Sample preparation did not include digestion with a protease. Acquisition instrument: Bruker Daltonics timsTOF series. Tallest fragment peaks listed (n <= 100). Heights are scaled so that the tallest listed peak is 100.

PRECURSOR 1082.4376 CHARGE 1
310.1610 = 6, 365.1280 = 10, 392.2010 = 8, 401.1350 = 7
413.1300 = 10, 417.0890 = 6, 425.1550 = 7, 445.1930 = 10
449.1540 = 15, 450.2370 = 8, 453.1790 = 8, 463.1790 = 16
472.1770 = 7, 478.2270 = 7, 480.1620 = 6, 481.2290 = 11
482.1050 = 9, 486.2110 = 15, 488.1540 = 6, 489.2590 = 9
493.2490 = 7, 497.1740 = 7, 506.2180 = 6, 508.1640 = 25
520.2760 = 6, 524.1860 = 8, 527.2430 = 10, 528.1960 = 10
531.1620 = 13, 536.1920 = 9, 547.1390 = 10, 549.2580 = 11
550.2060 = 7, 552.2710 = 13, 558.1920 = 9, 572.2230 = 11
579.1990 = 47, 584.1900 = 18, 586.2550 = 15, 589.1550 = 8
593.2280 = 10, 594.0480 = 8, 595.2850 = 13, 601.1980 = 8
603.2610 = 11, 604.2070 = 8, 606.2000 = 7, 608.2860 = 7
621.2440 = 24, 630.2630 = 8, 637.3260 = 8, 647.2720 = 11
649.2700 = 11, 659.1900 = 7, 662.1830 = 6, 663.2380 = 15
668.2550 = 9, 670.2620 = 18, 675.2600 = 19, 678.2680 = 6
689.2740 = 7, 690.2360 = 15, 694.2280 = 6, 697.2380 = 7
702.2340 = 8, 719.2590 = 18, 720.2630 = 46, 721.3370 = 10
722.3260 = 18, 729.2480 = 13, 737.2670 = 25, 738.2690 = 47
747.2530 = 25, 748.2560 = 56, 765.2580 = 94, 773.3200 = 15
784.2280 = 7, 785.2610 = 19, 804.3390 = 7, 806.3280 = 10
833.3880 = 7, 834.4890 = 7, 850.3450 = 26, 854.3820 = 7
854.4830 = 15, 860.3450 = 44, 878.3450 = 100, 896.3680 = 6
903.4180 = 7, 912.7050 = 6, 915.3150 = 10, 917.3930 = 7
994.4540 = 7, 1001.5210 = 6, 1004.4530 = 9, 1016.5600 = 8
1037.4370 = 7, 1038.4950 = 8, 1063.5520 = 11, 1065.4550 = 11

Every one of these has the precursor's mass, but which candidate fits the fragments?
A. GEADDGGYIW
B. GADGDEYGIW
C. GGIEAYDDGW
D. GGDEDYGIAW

(A)
The b and y ion matches total 6 for A, 2 for B, 1 for C and 2 for D.

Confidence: very high
Fragment annotation:
878.3450 b9
765.2580 b8
860.3450 b9-H2O
850.3450 a9
737.2670 a8
747.2530 b8-H2O
584.1900 b7-H2O
595.2850 y5
481.2290 y3
488.1540 b5
896.3680 y8